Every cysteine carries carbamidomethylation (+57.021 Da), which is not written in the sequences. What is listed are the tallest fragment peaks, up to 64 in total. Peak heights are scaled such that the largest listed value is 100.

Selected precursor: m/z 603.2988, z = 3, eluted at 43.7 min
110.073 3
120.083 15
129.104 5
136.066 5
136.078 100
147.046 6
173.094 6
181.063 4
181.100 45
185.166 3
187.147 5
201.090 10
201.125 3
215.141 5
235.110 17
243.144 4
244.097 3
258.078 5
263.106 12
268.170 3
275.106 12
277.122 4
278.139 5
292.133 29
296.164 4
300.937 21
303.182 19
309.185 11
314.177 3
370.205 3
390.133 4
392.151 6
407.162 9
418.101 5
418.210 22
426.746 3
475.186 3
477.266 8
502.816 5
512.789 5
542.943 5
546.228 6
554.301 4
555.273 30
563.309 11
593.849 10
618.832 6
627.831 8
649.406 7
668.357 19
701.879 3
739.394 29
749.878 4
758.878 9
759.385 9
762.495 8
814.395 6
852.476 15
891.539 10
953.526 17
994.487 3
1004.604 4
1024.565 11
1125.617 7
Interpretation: YQDFETATLAIHN[Deamidated]GAR - near certain, 99%
Mods: deamidation on N13
Molecular formula: C79H118N22O27
Mass error: +11.5 ppm
Bond coverage: 12 of 15
Labelled peaks: 303.182 y3, 418.210 y4, 555.273 y5, 278.139 y5²⁺, 668.357 y6, 739.394 y7, 370.205 y7²⁺, 852.476 y8, 426.746 y8²⁺, 953.526 y9, 477.266 y9²⁺, 1024.565 y10, 512.789 y10²⁺, 1125.617 y11, 563.309 y11²⁺, 627.831 y12²⁺, 758.878 y14²⁺, 292.133 b2, 407.162 b3, 554.301 y11-H2O²⁺, 618.832 y12-H2O²⁺, 749.878 y14-H2O²⁺, 814.395 y15-NH3²⁺, 275.106 b2-NH3, 390.133 b3-NH3, 173.094 int(TA), 187.147 int(TL-CO), 215.141 int(TL), 235.110 int(DF-CO), 244.097 int(QD), 263.106 int(DF), 277.122 int(FE), 392.151 int(DFE), 110.073 Imm-H, 120.083 Imm-F, 136.078 Imm-Y, 759.385 y14²⁺ 13C

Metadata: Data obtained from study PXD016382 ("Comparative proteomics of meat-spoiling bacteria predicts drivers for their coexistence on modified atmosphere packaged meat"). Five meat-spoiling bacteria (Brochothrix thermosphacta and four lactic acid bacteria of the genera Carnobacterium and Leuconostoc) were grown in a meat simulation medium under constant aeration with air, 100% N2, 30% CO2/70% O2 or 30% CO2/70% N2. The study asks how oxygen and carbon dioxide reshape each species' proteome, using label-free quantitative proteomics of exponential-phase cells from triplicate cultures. Proteolysis: trypsin. The instrument was Q Exactive HF-X, and the fragmentation method was HCD.